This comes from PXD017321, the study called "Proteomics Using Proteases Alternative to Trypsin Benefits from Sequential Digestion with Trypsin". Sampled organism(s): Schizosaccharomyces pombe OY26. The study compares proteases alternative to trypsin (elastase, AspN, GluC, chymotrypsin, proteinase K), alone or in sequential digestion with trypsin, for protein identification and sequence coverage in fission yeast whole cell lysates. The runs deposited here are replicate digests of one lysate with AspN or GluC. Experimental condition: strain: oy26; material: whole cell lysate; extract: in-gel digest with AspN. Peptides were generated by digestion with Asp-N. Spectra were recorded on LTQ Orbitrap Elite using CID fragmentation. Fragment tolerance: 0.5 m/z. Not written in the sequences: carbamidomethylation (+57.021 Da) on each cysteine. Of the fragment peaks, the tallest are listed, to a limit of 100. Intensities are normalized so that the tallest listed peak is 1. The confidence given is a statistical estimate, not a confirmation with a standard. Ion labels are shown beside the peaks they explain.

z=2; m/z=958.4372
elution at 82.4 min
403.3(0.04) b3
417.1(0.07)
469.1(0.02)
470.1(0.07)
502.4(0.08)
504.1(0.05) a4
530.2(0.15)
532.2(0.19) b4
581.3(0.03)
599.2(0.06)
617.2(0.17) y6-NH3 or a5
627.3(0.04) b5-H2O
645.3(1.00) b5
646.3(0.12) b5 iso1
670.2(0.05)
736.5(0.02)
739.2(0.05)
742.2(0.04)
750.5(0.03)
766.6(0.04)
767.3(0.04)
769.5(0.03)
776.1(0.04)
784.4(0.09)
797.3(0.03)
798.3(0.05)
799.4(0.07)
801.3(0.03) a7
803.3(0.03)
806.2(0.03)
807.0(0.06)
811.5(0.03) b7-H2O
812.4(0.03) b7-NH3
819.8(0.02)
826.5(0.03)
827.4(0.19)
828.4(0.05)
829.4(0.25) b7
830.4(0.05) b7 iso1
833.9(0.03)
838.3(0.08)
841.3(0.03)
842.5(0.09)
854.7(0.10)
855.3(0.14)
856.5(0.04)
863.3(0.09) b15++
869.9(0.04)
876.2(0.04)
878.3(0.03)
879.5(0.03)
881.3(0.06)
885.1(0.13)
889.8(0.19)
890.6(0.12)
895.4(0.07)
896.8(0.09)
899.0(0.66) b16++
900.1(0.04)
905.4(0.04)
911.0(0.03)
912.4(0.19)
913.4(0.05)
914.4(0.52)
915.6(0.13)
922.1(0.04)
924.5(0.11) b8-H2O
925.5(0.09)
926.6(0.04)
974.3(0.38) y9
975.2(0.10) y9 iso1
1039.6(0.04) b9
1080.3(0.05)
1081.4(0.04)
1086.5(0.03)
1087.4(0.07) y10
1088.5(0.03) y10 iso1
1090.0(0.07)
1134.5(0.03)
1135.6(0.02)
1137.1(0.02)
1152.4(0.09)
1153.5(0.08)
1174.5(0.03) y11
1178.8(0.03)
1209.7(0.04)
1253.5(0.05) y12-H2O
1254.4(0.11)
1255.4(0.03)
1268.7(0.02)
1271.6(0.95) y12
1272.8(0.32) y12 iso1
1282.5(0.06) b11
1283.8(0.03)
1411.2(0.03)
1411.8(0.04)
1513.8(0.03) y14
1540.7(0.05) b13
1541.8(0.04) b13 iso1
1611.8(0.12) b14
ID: DMREIPSLPNEEEANAT
Estimated confidence: secure, 99%
PTMs: none
Calculated mass: 1914.8629 Da
Precursor error: -1.6 ppm
Share of listed intensity explained: 52%
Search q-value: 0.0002
Organism: Schizosaccharomyces pombe